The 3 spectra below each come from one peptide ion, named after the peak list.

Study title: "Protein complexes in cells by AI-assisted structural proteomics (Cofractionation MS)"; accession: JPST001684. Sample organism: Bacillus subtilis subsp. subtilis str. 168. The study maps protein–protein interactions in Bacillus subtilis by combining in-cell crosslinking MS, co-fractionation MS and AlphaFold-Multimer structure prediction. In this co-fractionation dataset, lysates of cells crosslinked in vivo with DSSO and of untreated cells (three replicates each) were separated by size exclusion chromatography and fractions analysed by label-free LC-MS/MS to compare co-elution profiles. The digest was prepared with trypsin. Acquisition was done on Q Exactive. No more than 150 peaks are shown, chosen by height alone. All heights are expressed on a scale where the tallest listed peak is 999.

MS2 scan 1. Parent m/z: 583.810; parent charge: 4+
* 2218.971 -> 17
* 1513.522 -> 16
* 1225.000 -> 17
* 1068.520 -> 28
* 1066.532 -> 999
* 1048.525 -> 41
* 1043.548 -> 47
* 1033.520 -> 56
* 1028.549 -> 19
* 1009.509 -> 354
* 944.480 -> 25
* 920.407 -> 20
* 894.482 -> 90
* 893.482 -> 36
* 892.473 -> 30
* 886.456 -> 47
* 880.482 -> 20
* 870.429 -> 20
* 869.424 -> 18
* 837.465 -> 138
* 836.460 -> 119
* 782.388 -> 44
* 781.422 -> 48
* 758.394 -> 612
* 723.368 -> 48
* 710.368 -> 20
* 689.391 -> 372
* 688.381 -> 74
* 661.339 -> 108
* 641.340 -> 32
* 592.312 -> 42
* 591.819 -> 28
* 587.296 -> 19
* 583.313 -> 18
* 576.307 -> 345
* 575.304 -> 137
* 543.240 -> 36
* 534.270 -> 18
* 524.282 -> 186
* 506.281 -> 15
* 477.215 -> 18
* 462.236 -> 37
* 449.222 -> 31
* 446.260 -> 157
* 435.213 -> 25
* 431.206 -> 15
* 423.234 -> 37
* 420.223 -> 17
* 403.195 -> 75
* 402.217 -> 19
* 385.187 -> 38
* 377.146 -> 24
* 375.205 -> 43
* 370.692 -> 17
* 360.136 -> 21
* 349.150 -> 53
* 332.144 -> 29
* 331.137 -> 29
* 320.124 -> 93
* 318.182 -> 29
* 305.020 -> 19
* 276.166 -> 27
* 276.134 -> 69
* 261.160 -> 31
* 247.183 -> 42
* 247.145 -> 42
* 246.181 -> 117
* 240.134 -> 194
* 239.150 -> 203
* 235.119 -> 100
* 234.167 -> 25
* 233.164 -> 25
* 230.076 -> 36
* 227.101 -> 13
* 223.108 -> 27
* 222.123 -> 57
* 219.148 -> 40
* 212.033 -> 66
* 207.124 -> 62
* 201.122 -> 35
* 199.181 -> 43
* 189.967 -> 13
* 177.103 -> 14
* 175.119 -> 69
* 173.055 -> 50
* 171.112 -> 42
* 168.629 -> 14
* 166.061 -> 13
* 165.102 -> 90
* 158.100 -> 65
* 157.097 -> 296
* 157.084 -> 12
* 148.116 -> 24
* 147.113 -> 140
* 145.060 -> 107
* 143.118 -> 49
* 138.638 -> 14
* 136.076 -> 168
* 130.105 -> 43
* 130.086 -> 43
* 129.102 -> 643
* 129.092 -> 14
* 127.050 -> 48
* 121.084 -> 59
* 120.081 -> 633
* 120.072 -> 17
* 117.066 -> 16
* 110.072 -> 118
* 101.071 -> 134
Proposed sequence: QKYPDREIVAVFQPHTFTR
Posterior probability: 99%
Other candidates: none
Cleavages seen: 9 of 18; From protein: UDP-N-acetylmuramate--L-alanine ligase (murC, P40778)
Annotation: 101.07: a1; 110.07: immonium H; 120.08: b2-H2O++; 136.08: immonium Y; 175.12: y1; 239.15: b2-H2O; 240.13: b2-NH3; 276.17: y2; 318.18: internal AVF; 370.69: y6-H2O++; 375.21: internal VFQ; 402.22: b3-H2O; 403.20: b3-NH3; 420.22: b3; 423.23: y3; 435.21: y7-NH3++; 524.28: y4; 591.82: b10-H2O++; 592.31: b10-NH3++; 661.34: y5; 758.39: y6; 869.42: y7-NH3; 886.46: y7; 1033.52: y8

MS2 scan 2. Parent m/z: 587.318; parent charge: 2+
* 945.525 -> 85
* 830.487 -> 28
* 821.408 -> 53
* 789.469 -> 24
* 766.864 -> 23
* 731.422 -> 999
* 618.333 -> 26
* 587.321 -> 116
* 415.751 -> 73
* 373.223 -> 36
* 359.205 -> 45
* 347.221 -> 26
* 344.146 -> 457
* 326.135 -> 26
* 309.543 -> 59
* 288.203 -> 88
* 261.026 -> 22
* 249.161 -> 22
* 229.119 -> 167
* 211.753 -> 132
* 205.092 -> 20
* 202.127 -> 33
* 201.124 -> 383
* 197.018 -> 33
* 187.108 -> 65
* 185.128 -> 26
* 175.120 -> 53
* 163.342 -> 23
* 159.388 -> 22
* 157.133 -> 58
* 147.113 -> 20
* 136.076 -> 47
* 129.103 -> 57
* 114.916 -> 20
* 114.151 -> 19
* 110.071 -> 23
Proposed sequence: DIDVPFKPSR
Posterior probability: 99%
Other candidates: none
Cleavages seen: 5 of 9; From protein: Aconitate hydratase A (citB, P09339)
Annotation: 175.12: y1; 201.12: a2; 202.13: a2 M+1; 229.12: b2; 326.14: b3-H2O; 344.15: b3; 359.21: y3; 373.22: internal PFK; 415.75: y7++; 587.32: precursor++; 731.42: y6; 830.49: y7; 945.53: y8

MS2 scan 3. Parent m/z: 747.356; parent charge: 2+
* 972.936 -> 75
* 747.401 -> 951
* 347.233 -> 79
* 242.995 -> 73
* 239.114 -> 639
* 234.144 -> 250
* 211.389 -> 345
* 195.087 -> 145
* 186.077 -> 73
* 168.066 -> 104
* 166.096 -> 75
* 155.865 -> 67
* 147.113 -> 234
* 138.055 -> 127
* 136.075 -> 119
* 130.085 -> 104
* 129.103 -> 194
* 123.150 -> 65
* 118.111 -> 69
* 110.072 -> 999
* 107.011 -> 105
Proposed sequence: HTVEQNM(+15.99)YQLSK
Posterior probability: 90%
Other candidates: none
Cleavages seen: 4 of 11; From protein: ATP-dependent 6-phosphofructokinase (pfkA, O34529)
Annotation: 110.07: immonium H; 129.10: y1-H2O; 130.09: y1-NH3; 136.08: immonium Y; 147.11: y1; 234.14: y2; 239.11: b2; 347.23: y3